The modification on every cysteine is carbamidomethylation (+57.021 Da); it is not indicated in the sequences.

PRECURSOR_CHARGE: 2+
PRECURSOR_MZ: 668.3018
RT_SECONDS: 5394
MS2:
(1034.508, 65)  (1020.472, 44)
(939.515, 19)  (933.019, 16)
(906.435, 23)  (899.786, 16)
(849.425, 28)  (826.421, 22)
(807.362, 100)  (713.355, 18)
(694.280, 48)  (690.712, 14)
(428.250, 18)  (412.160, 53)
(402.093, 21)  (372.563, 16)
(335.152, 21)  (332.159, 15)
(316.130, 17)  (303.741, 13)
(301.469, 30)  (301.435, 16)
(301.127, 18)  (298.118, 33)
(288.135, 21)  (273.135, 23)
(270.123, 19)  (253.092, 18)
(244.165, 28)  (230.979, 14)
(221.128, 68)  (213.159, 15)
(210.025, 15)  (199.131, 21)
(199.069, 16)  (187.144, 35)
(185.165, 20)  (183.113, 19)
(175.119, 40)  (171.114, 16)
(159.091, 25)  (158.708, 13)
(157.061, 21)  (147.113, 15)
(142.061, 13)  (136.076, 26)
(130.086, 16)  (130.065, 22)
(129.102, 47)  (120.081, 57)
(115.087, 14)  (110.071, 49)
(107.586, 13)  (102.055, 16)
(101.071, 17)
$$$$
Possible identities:
1. EWNVLETECR, 99%
PTMs: only the fixed ones
Elemental formula: C56H86N16O20S
Precursor error: -2.6 ppm
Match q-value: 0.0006
Residues the ladder does not order: E1-W2, E6-E8
Peak identities:
| m/z | ion |
|---|---|
| 175.119 | y1 +R |
| 335.152 | y2 +C |
| 694.280 | y5 +ETE |
| 807.362 | y6 +L |
| 906.435 | y7 +V |
| 1020.472 | y8 +N |
| 316.130 | b2 +EW |
| 298.118 | b2-H2O |
| 412.160 | b3-H2O |
| 102.055 | a1 |
| 288.135 | a2 |
| 159.091 | imm W |

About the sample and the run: organism=Sus scrofa domesticus. The digesting enzyme was trypsin. Which instrument and fragmentation? Q Exactive HF and HCD.